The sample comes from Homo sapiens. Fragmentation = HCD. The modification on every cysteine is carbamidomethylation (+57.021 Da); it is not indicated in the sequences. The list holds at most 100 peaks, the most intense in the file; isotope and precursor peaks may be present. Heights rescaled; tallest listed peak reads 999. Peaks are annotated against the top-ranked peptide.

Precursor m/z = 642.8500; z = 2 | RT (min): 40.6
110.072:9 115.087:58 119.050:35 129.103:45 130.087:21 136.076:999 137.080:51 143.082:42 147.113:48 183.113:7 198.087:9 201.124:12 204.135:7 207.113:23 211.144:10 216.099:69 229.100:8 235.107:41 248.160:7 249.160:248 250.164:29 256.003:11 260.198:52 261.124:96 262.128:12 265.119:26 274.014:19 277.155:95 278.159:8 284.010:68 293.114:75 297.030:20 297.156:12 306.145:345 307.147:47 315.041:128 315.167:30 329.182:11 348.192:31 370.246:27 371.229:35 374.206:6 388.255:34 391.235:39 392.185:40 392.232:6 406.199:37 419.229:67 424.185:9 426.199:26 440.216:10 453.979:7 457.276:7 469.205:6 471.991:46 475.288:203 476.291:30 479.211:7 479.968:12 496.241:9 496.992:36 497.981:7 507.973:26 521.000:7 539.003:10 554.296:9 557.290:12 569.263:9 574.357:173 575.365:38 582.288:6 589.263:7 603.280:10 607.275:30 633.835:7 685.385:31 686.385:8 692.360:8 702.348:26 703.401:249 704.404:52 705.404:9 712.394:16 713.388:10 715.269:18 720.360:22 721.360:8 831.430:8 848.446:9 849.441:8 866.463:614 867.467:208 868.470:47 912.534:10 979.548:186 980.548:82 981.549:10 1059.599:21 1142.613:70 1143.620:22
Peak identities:
- y1, 147.113
- y2, 260.198
- y3, 388.255
- y4, 475.288
- y5, 574.357
- y6, 703.401
- y7, 866.463
- y8, 979.548
- y9, 1142.613
- b2, 143.082
- b3, 306.145
- b4, 419.229
- b5, 582.288
- y1-H2O, 129.103
- y1-NH3, 130.087
- y3-H2O, 370.246
- y3-NH3, 371.229
- y4-H2O, 457.276
- y6-H2O, 685.385
- y7-H2O, 848.446
- a2, 115.087
- a4, 391.235
- a5, 554.296
- precursor-H2O++, 633.835
- internal-SQ-H2O, 198.087
- internal-AY-CO, 207.113
- internal-SQ, 216.099
- internal-AY, 235.107
- internal-YL-CO, 249.160
- internal-YE-CO, 265.119
- internal-YL, 277.155
- internal-YE, 293.114
- internal-VSQ-H2O, 297.156
- internal-VSQ, 315.167
- internal-SQL, 329.182
- internal-AYL, 348.192
- internal-YEV, 392.185
- internal-LYE, 406.199
- internal-YLY, 440.216
- internal-YEVS, 479.211
- internal-YLYE, 569.263
- imm(Y), 136.076
- imm(Y) M+1, 137.080
- internal-YL-CO M+1, 250.164
- internal-YL M+1, 278.159
- b3 M+1, 307.147
- y4 M+1, 476.291
- y5 M+1, 575.365
- y6-H2O M+1, 686.385
- y6 M+1, 704.404
- y6 M+2, 705.404
- y7 M+1, 867.467
- y7 M+2, 868.470
- y8 M+1, 980.548
- y8 M+2, 981.549
- y9 M+1, 1143.620
Proposed sequence: AAYLYEVSQLK [0.90]
Mods: none
Formula: C60H93N13O18
Theoretical neutral mass: 1283.6762 Da
Mass error: +7.2 ppm
Intensity explained: 85%
Cleavages seen: 9 of 10
Protein's organism: Homo sapiens
Precursor neutral mass: 1283.685 Da